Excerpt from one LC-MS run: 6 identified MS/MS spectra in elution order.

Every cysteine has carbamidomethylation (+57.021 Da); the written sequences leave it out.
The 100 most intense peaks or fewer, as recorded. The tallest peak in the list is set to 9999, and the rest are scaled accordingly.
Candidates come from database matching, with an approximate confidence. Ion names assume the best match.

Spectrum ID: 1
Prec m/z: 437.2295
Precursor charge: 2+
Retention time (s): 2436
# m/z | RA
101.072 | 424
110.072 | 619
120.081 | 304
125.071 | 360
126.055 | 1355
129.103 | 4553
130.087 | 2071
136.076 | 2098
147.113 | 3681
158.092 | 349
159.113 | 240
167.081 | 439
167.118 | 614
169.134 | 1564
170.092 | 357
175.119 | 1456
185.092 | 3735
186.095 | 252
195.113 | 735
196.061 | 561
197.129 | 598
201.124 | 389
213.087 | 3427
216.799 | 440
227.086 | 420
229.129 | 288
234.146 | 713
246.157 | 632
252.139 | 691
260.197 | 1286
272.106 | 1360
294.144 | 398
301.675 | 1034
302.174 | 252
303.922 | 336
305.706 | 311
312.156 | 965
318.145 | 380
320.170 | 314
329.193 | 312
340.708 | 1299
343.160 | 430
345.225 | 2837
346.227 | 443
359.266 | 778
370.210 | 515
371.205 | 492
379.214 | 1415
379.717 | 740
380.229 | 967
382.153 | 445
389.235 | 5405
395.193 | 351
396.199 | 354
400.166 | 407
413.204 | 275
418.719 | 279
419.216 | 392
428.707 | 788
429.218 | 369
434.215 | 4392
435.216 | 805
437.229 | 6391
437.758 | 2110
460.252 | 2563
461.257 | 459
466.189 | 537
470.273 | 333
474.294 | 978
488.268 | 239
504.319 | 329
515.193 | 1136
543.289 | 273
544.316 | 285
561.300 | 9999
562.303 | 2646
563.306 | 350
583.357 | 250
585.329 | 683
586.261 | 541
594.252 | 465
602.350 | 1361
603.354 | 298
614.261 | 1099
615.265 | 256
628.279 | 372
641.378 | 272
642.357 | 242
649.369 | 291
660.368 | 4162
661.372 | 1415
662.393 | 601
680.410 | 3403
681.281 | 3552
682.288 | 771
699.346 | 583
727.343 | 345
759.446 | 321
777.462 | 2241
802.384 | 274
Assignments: 175.119 -> y1+ +R, 246.157 -> y2+ +A, 345.225 -> y3+ +V, 460.252 -> y4+ +D, 561.300 -> y5+ +T, 660.368 -> y6+ +V, 379.214 -> y7++ +P, 213.087 -> b2+ +DP, 312.156 -> b3+ +V, 413.204 -> b4+ +T, 158.092 -> y1-NH3+, 229.129 -> y2-NH3+, 543.289 -> y5-H2O+, 642.357 -> y6-H2O+, 370.210 -> y7-H2O++, 294.144 -> b3-H2O+, 395.193 -> b4-H2O+, 185.092 -> a2+, 186.095 -> a2+ iso1, 346.227 -> y3+ iso1, 379.717 -> y7++ iso1, 461.257 -> y4+ iso1, 562.303 -> y5+ iso1, 563.306 -> y5+ iso2, 661.372 -> y6+ iso1
Peptide: DPVTDVAR selected as M+1 (confidence 99%)
Molecular formula: C36H61N11O14; Matched intensity: 34%; Bond coverage: 7 of 7; Source protein: Protein-glutamine gamma-glutamyltransferase E (Tgm3, Q08189); Measured neutral mass: 872.444 Da (M+1 peak)

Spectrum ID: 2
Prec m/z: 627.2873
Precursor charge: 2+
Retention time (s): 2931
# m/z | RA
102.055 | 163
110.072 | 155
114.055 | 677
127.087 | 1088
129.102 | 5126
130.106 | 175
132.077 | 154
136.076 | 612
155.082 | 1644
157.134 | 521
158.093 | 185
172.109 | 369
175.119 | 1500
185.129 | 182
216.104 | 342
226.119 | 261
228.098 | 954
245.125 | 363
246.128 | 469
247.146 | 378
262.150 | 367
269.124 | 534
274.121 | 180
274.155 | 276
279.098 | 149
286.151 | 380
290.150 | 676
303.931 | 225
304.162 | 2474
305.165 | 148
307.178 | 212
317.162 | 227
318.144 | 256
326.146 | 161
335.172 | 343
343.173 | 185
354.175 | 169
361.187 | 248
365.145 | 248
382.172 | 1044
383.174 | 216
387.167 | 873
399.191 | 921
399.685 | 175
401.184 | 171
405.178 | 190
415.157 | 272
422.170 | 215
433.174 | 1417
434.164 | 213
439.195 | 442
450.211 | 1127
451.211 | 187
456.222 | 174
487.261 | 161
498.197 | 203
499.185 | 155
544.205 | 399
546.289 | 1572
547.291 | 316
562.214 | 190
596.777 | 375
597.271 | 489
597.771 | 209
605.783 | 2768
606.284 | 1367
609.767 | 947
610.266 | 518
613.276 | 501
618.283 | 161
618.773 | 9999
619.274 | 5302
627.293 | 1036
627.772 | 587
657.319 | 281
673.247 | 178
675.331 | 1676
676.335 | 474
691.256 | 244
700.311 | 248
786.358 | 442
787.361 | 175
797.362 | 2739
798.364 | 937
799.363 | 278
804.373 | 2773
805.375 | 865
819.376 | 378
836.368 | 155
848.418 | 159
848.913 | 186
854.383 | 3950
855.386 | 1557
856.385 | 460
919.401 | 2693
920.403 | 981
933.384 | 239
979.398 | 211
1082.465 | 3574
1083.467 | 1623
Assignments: 175.119 -> y1+ +R, 304.162 -> y2+ +E, 546.289 -> y4+ +LE, 675.331 -> y5+ +E, 804.373 -> y6+ +E, 919.401 -> y7+ +D, 1082.465 -> y8+ +Y, 172.109 -> b1+ +[+43.0058]-K, 335.172 -> b2+ +Y, 158.093 -> y1-NH3+, 286.151 -> y2-H2O+, 657.319 -> y5-H2O+, 786.358 -> y6-H2O+, 317.162 -> b2-H2O+, 318.144 -> b2-NH3+, 433.174 -> b3-NH3+, 562.214 -> b4-NH3+, 691.256 -> b5-NH3+, 933.384 -> b7-NH3+, 307.178 -> a2+, 618.283 -> prec-H2O++, 618.773 -> prec-NH3++, 279.098 -> YD internal, 102.055 -> immonium E, 136.076 -> immonium Y, 305.165 -> y2+ iso1, 547.291 -> y4+ iso1, 619.274 -> prec-NH3++ iso1, 676.335 -> y5+ iso1, 787.361 -> y6-H2O+ iso1, 805.375 -> y6+ iso1, 920.403 -> y7+ iso1, 1083.467 -> y8+ iso1
Peptide: [+43.0058]-KYDEELEER (confidence 90%)
Molecular formula: C52H80N14O22; Matched intensity: 49%; Bond coverage: 7 of 8; Source protein: Transgelin (Tagln, P37804); Measured neutral mass: 1252.560 Da

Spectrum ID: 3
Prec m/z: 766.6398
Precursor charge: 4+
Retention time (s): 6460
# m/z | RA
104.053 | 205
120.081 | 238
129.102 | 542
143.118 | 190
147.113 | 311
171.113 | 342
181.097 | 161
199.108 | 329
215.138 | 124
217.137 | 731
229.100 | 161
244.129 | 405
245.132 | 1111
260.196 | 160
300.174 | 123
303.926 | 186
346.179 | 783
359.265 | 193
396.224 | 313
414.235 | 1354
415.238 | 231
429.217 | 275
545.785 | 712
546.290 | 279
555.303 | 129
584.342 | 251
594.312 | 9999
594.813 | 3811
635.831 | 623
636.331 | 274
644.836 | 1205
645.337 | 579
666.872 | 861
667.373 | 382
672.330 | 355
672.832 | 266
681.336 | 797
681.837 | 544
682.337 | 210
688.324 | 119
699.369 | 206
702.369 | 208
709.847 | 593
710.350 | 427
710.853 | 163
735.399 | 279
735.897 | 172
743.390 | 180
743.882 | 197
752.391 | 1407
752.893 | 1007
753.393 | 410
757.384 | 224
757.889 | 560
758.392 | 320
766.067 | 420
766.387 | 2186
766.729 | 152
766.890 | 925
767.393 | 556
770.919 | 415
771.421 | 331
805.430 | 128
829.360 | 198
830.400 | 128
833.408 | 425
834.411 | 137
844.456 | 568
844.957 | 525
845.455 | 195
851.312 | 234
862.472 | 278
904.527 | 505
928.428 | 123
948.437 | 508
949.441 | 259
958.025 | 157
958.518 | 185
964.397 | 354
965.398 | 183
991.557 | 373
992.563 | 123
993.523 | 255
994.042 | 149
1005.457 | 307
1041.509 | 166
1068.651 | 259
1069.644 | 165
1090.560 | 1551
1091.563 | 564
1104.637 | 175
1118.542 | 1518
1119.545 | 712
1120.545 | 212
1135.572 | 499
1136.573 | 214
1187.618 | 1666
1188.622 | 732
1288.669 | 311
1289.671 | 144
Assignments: 147.113 -> y1+ +K, 1068.651 -> y10+, 735.399 -> y14++, 770.919 -> y15++ +A, 844.456 -> y16++ +F, 958.025 -> y18++ +NL, 993.523 -> y19++ +A, 851.312 -> b7+, 964.397 -> b8+ +L, 688.324 -> b12++, 830.400 -> b23+++, 129.102 -> y1-H2O+, 766.387 -> prec++++, 120.081 -> immonium F, 735.897 -> y14++ iso1, 771.421 -> y15++ iso1, 844.957 -> y16++ iso1, 845.455 -> y16++ iso2, 958.518 -> y18++ iso1, 965.398 -> b8+ iso1
Peptide: YHDFGCALLANLFASEGQPGKVIEVQAK selected as M+1 (confidence 85%) or something else (confidence 15%)
Molecular formula: C138H212N36O41S; Matched intensity: 14%; Bond coverage: 10 of 27; Measured neutral mass: 3062.530 Da (M+1 peak)

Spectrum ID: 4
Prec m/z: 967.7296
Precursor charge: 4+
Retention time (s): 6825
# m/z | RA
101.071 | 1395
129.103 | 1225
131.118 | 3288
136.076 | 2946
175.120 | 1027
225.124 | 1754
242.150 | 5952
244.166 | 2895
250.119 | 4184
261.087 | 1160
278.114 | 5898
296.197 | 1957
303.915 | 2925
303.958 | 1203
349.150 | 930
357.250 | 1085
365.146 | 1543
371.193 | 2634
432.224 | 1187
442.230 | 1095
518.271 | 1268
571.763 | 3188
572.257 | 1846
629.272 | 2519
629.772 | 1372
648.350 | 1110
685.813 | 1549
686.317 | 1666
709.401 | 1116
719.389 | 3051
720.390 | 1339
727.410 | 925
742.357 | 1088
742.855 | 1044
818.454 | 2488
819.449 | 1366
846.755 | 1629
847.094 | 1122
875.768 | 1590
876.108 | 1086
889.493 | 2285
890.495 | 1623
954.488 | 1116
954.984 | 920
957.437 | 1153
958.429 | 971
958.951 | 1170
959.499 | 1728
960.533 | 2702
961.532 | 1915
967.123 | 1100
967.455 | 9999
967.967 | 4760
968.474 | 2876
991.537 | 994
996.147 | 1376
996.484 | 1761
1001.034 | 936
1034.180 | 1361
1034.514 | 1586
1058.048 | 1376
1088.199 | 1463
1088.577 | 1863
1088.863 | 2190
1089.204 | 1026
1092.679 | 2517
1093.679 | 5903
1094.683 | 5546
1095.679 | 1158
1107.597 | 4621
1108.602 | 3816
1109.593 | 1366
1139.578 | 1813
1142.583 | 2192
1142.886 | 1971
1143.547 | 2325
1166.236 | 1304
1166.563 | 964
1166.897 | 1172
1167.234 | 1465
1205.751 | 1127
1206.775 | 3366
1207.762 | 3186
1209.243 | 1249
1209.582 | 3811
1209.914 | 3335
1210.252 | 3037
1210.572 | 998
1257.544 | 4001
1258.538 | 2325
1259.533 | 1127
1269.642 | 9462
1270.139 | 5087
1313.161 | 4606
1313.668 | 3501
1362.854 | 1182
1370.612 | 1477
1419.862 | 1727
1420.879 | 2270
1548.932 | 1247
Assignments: 175.120 -> y1+ +R, 518.271 -> y5+, 957.437 -> y9+, 571.763 -> y11++ +GQ, 1257.544 -> y12+ +N[+0.9840], 629.272 -> y12++, 1370.612 -> y13+ +L, 685.813 -> y13++, 742.357 -> y14++ +L, 954.488 -> y18++, 996.147 -> y27+++, 1088.199 -> y29+++ +YI, 1166.236 -> y31+++ +AY, 1209.243 -> y32+++ +E, 242.150 -> b2+ +LQ, 371.193 -> b3+ +E, 442.230 -> b4+ +A, 225.124 -> b2-NH3+, 101.071 -> immonium Q, 136.076 -> immonium Y, 629.772 -> y12++ iso1, 686.317 -> y13++ iso1, 742.855 -> y14++ iso1, 954.984 -> y18++ iso1, 996.484 -> y27+++ iso1, 1166.563 -> y31+++ iso1, 1166.897 -> y31+++ iso2, 1167.234 -> y31+++ iso3, 1209.582 -> y32+++ iso1, 1209.914 -> y32+++ iso2, 1210.252 -> y32+++ iso3, 1258.538 -> y12+ iso1, 1259.533 -> y12+ iso2
Peptide: LQEAYYIFQELADKCSPTLLLLN[+0.9840]GQAACHSAQGR selected as M+1 (confidence 90%)
Molecular formula: C169H264N46O54S2; Matched intensity: 28%; Bond coverage: 13 of 33; Source protein: Coatomer subunit epsilon (Cope, O89079); Measured neutral mass: 3866.889 Da (M+1 peak)

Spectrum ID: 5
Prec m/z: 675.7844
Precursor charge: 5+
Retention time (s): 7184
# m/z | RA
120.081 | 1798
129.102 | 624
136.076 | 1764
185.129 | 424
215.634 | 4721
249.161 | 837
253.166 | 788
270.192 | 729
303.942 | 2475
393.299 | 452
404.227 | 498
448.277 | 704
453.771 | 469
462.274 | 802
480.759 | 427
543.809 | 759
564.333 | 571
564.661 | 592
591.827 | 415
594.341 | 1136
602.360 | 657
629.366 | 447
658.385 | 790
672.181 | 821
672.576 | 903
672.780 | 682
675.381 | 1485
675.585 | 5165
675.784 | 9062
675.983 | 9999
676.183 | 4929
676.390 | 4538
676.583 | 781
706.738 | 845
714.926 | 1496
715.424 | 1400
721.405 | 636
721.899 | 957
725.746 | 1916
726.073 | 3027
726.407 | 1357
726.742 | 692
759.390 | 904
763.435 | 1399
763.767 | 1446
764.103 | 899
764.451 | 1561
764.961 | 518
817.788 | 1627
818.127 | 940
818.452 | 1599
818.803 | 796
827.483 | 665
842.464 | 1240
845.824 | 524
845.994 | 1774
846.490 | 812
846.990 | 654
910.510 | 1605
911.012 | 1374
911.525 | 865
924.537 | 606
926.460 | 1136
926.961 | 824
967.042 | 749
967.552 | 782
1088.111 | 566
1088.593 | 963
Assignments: 594.341 -> y10++, 658.385 -> y11++ +K, 714.926 -> y12++ +L, 764.451 -> y13++ +V, 845.994 -> y14++ +Y, 564.333 -> y14+++, 910.510 -> y15++ +E, 967.042 -> y16++ +L, 706.738 -> y18+++ +NA, 1088.111 -> y19++ +G, 725.746 -> y19+++, 763.435 -> y20+++ +I, 817.788 -> y21+++ +Y, 270.192 -> b2+ +LR, 462.274 -> b9++, 543.809 -> b10++ +Y, 721.405 -> b14++, 842.464 -> b16++ +LE, 253.166 -> b2-NH3+, 404.227 -> b8-NH3++, 453.771 -> b9-NH3++, 591.827 -> b11-NH3++, 672.181 -> prec-NH3^5, 675.585 -> prec^5, 185.129 -> AL internal, 120.081 -> immonium F, 136.076 -> immonium Y, 675.784 -> prec^5 iso1, 675.983 -> prec^5 iso2, 676.183 -> prec^5 iso3, 715.424 -> y12++ iso1, 763.767 -> y20+++ iso1, 764.103 -> y20+++ iso2, 818.127 -> y21+++ iso1, 846.490 -> y14++ iso1, 846.990 -> y14++ iso2, 911.012 -> y15++ iso1, 967.552 -> y16++ iso1
Peptide: LRPKGGSQVYIGNALEYVLKNIFQRPLGSR selected as M+1 (confidence 90%)
Molecular formula: C153H249N45O41; Matched intensity: 64%; Bond coverage: 12 of 29; Source protein: Collagen alpha-3(VI) chain (Col6a3, E9PWQ3); Measured neutral mass: 3373.886 Da (M+1 peak)

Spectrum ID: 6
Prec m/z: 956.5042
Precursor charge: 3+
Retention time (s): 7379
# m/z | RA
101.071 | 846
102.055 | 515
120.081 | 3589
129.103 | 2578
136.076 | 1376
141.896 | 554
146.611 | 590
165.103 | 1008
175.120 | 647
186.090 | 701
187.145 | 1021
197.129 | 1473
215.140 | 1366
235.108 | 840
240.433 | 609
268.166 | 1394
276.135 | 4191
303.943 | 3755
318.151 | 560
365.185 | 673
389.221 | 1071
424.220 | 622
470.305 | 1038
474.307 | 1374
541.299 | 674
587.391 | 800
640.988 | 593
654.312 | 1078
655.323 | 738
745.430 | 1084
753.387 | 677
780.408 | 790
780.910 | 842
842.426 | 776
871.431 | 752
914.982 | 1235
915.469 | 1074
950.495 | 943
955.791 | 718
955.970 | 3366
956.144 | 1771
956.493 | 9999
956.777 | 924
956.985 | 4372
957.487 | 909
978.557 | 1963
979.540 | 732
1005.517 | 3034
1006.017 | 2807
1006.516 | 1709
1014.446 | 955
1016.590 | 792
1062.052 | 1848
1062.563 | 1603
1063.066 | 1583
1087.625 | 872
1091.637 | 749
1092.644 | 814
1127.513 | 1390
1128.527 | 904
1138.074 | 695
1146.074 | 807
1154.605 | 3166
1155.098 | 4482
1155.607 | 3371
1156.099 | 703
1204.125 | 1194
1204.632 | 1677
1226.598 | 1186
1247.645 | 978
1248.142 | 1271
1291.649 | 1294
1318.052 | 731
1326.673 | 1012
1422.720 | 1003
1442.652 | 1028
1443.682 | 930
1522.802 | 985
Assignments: 654.312 -> y6+, 753.387 -> y7+ +V, 1005.517 -> y18++, 1062.052 -> y19++ +I, 1154.605 -> y21++ +GQ, 1204.125 -> y22++ +V, 1247.645 -> y23++ +S, 1326.673 -> y25++ +AS, 215.140 -> b2+ +LT, 129.103 -> y1-H2O+, 1146.074 -> y21-NH3++, 197.129 -> b2-H2O+, 268.166 -> b3-H2O+, 541.299 -> b6-H2O+, 187.145 -> a2+, 950.495 -> prec-NH3+++, 101.071 -> immonium Q, 102.055 -> immonium E, 136.076 -> immonium Y, 1006.017 -> y18++ iso1, 1006.516 -> y18++ iso2, 1155.098 -> y21++ iso1, 1155.607 -> y21++ iso2, 1156.099 -> y21++ iso3, 1204.632 -> y22++ iso1, 1248.142 -> y23++ iso1
Peptide: LTASSVGQIVGLCSEEIKQIVSEYAGK selected as M+1 (confidence 90%)
Molecular formula: C124H208N32O43S; Matched intensity: 37%; Bond coverage: 8 of 26; Source protein: Coiled-coil domain-containing protein 93 (Ccdc93, Q7TQK5); Measured neutral mass: 2866.491 Da (M+1 peak)

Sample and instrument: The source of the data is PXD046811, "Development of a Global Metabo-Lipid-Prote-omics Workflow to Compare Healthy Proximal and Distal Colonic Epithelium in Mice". Species sampled: Mus musculus. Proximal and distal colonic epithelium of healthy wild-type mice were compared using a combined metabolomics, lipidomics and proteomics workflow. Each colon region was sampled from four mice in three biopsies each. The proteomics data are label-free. Sample details: genotype: wild type; health: healthy. Peptides were generated by digestion with trypsin. Spectra were acquired by HCD fragmentation; the instrument was Q Exactive HF-X.